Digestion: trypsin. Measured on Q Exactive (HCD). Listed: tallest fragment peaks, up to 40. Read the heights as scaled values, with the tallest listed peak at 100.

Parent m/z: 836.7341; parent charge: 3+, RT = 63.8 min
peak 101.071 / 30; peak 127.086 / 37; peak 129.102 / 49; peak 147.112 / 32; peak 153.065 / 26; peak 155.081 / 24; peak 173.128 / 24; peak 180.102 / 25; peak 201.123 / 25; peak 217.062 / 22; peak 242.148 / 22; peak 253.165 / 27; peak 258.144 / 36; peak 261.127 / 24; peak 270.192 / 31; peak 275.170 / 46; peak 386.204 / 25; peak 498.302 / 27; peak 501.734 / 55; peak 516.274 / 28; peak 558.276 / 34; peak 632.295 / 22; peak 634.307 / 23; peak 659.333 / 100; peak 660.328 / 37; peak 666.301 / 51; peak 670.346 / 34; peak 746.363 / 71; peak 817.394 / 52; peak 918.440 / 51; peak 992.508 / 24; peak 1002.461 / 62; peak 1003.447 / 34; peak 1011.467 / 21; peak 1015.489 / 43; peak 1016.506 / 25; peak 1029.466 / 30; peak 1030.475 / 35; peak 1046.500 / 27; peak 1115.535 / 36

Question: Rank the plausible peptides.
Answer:
#1 IRVEGDM[Oxidation]GQLM[Oxidation]SIQTASPSAEQK	99%

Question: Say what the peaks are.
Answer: 147.112 (y_1), 275.170 (y_2), 659.333 (y_6), 746.363 (y_7), 918.440 (y_9), 1046.500 (y_10), 270.192 (b_2), 498.302 (b_4), 670.346 (b_6), 817.394 (b_7), 1002.461 (b_9), 501.734 (b_9++), 1115.535 (b_10), 558.276 (b_10++), 129.102 (y_1-H2O), 258.144 (y_2-NH3), 386.204 (y_3-H2O), 1029.466 (y_10-NH3), 253.165 (b_2-NH3), 127.086 (b_2-NH3++), 666.301 (b_12-H2O++), 173.128 (int(SI-CO)), 201.123 (int(SI)), 242.148 (int(QL)), 261.127 (int(LM[Oxidation])), 101.071 (immonium Q), 1030.475 (y_10-NH3 isotope)